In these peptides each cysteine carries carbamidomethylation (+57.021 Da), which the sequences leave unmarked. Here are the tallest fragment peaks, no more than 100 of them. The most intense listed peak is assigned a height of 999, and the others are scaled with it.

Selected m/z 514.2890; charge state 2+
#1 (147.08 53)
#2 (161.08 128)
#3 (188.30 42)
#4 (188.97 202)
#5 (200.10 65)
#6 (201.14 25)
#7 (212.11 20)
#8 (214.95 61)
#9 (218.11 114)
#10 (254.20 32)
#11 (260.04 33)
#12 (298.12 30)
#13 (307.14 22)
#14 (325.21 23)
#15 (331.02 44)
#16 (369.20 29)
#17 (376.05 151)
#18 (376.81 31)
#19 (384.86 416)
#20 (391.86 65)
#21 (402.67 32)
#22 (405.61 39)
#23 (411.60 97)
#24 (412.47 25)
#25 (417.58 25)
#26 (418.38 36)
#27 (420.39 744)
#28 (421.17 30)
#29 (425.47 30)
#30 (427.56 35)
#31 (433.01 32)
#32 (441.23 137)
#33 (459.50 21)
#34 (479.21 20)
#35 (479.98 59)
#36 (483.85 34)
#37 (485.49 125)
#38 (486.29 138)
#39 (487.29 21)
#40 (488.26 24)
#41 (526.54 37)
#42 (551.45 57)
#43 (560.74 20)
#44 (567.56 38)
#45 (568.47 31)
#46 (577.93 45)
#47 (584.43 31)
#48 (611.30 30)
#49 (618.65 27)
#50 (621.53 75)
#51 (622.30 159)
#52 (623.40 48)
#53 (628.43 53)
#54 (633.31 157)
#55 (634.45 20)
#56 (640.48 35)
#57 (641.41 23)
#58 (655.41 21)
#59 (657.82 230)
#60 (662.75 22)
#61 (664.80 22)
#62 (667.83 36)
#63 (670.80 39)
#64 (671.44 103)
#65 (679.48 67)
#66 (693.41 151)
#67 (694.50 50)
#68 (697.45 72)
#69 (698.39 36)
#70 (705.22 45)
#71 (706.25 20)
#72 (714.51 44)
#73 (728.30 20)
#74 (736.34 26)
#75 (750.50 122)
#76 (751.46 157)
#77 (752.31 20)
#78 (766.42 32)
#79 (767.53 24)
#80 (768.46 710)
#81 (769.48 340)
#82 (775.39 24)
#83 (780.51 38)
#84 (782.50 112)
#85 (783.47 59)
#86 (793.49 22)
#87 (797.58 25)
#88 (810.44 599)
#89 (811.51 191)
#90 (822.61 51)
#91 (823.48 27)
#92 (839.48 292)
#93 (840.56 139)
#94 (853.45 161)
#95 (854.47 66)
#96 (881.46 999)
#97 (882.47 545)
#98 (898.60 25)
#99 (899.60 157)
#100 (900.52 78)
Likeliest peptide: GMAPRPSLAK - 99%
Modified residues: none; Share of listed intensity explained: 62%; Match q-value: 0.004; Precursor neutral mass: 1026.563 Da; Peptide ends: one end was not made by the enzyme; Residues the ladder does not order: G1-M2, R5-P6, S7-L8
Annotated peaks: 881.46 b9, 420.39 y8^2+, 768.46 y7, 810.44 b8, 882.47 b9 isotope, 384.86 y7^2+, 769.48 y7 isotope, 839.48 y8, 188.97 b2, 811.51 b8 isotope, 853.45 a9, 751.46 y7-NH3, 840.56 y8 isotope, 441.23 b9^2+, 161.08 a2, 750.50 y7-H2O, 218.11 y2, 671.44 y6, 200.10 y2-H2O, 147.08 y1, 418.38 y4, 260.04 b3, 752.31 y7-NH3 isotope

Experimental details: In terms of species, the sample is from Homo sapiens. The digest was prepared with trypsin. Setup: LTQ Orbitrap Velos, CID. Fragments were measured at unit resolution, so match them within 0.5 m/z.